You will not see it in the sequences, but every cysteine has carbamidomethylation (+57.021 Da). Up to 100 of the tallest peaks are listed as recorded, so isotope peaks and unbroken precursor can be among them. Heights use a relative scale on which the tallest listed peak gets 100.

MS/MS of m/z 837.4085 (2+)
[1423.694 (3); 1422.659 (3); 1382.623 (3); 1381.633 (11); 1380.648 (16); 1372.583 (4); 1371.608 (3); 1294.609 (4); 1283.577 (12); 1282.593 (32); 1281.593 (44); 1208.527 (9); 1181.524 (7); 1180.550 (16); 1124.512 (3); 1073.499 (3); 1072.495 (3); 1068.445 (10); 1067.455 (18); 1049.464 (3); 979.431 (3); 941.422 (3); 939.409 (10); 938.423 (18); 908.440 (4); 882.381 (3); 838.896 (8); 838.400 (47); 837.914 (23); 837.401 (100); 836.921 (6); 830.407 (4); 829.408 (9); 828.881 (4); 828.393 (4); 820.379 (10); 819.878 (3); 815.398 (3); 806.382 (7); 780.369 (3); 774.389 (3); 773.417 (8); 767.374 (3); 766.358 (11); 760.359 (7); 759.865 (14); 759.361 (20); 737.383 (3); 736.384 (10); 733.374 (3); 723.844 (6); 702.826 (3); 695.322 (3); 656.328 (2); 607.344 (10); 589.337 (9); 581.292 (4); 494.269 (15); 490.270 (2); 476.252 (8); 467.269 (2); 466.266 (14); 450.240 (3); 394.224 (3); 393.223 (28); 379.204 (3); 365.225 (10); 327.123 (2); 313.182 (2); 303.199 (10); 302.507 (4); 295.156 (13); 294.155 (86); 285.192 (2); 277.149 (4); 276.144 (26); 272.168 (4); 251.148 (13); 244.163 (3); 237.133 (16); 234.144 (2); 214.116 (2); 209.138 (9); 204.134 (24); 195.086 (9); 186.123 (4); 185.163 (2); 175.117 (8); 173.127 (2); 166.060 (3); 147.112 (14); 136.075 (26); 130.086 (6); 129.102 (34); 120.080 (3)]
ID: GVHVTLEGDANDYVGK
Conf.: almost certain
Competing matches: none in contention
Formula: C72H112N20O26 | Precursor mass error: -1.9 ppm | Intensity explained: 68% | Bond coverage: 13 of 15 | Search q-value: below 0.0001 | Order not shown by the fragments: G1-V2, G8-D9
Fragment annotation:
* 129.102 = a2
* 130.086 = y1-NH3
* 136.075 = imm Y
* 147.112 = y1
* 186.123 = y2-H2O
* 204.134 = y2
* 209.138 = int VH-CO
* 237.133 = int VH
* 276.144 = b3-H2O
* 277.149 = b3-H2O iso1
* 285.192 = y3-H2O
* 294.155 = b3
* 295.156 = b3 iso1
* 303.199 = y3
* 393.223 = b4
* 394.224 = b4 iso1
* 466.266 = y4
* 467.269 = y4 iso1
* 476.252 = b5-H2O
* 494.269 = b5
* 581.292 = y5
* 589.337 = b6-H2O
* 607.344 = b6
* 695.322 = y6
* 736.384 = b7
* 737.383 = b7 iso1
* 759.361 = y14++
* 759.865 = y14++ iso1
* 766.358 = y7
* 828.393 = precursor-H2O++
* 828.881 = precursor-NH3++
* 837.401 = precursor++
* 908.440 = b9
* 938.423 = y9
* 1049.464 = y10-H2O
* 1067.455 = y10
* 1180.550 = y11
* 1281.593 = y12
* 1282.593 = y12 iso1
* 1371.608 = b13
* 1380.648 = y13

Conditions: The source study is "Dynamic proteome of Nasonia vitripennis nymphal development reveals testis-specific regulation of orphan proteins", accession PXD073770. Sample: Nasonia vitripennis. Enzyme: trypsin. The measurements were made on Q Exactive HF.